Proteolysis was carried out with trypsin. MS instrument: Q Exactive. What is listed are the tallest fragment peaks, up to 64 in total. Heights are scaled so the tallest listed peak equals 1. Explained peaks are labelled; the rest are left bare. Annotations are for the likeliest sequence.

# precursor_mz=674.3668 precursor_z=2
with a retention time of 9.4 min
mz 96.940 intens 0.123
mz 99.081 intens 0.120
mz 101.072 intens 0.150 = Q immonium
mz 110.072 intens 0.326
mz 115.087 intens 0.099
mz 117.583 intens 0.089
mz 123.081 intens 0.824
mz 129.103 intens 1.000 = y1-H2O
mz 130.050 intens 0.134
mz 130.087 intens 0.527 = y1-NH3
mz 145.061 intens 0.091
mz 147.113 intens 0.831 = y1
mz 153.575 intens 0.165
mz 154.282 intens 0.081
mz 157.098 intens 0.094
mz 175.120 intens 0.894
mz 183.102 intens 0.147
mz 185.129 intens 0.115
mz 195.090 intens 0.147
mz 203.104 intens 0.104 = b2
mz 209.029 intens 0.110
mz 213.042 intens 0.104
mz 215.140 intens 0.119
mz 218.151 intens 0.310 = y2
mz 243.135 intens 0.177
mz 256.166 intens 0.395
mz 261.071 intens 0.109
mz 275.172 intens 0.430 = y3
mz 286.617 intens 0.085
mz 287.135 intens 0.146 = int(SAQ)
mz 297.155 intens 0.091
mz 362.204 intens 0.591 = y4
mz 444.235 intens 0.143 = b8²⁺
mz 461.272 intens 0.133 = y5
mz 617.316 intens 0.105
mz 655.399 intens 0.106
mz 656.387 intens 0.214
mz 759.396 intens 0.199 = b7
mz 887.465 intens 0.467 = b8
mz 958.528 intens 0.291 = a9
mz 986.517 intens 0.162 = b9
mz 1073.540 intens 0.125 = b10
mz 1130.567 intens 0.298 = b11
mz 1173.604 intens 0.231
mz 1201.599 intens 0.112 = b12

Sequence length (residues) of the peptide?
Residue count: 13.

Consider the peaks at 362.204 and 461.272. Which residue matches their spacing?
Gap: 99.068 | Match: valine (V) | Residue mass: 99.068

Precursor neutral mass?
The expression (m/z − 1.00728) × 2 evaluates to 1346.719 Da.

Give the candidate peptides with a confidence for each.
TTLRESAQVSGAK (99%)